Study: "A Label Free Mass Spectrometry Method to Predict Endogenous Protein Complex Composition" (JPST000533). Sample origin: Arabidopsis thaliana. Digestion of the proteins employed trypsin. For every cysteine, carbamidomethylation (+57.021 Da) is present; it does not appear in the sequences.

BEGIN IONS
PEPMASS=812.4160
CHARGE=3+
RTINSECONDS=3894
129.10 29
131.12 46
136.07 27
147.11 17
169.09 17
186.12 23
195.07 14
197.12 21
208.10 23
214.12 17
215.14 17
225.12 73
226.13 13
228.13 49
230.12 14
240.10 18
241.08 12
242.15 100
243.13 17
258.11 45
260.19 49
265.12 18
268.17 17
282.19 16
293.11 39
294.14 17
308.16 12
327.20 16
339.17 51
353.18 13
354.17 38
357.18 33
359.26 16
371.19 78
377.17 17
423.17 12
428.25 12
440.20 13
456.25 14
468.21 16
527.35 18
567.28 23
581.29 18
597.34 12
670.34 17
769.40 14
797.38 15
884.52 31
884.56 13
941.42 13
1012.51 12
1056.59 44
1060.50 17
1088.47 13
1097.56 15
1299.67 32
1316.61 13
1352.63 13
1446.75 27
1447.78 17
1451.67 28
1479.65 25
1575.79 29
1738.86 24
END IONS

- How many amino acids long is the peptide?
  It contains 21 residues.

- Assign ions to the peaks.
  y1-H2O+ (129.10) | b2-NH3+ (225.12) | b2+ (242.15) | y2+ (260.19) | int. PAV (268.17) | int. LNV (327.20) | int. ELN-H2O (339.17) | b3-H2O+ (353.18) | b3-NH3+ (354.17) | int. ELN (357.18) | y3+ (359.26) | b3+ (371.19) | int. ELNV (456.25) | y5+ (527.35) | b5-NH3+ (581.29) | y8+ (884.52) | y10+ (1056.59) | y19++ (1097.56) | y12+ (1299.67) | y13+ (1446.75) | y14+ (1575.79) | y15+ (1738.86)

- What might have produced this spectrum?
  #1 IQELNVYEFNEGDRNSPAVLK | very high